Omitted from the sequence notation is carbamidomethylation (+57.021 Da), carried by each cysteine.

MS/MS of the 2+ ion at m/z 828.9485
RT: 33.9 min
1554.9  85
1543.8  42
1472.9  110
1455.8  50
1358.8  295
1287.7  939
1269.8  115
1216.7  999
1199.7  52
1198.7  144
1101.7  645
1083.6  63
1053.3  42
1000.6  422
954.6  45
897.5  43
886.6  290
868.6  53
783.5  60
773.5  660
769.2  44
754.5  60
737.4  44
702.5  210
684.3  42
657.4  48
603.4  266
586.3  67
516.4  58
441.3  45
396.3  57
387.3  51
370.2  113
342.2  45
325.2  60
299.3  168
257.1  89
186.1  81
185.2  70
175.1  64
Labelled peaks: 175.1 (y1) | 387.3 (y3) | 516.4 (y4) | 603.4 (y5) | 702.5 (y6) | 773.5 (y7) | 886.6 (y8) | 1000.6 (y9) | 1101.7 (y10) | 1216.7 (y11) | 1287.7 (y12) | 1358.8 (y13) | 1472.9 (y14) | 1543.8 (y15) | 185.2 (b2) | 299.3 (b3) | 370.2 (b4) | 441.3 (b5) | 657.4 (b7) | 257.1 (y2-NH3) | 586.3 (y5-NH3) | 684.3 (y6-H2O) | 868.6 (y8-H2O) | 1083.6 (y10-H2O) | 1198.7 (y11-H2O) | 1269.8 (y12-H2O) | 1455.8 (y14-NH3) | 754.5 (b8-NH3) | 342.2 (a4)
ID: LANAADTNIAVSELVR, 99%
Modified residues: none
Theoretical neutral mass: 1655.8842 Da
Bond coverage: 14 of 15
Observed mass: 1655.882 Da

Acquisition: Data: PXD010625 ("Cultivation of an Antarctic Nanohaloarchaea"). Conditions of this sample: run type: fraction series; organism: Candidatus Nanohaloarchaeum antarcticus with Halorubrum lacusprofundi (enrichment co-culture); material: cells (whole cell protein extract); extract: SDS-PAGE gel slice, in-gel trypsin digest; fraction: gel slice below 52 kDa. The protease used was trypsin. MS/MS acquired on Orbitrap Fusion Lumos. Fragment masses are of low resolution, good to about 0.5 m/z.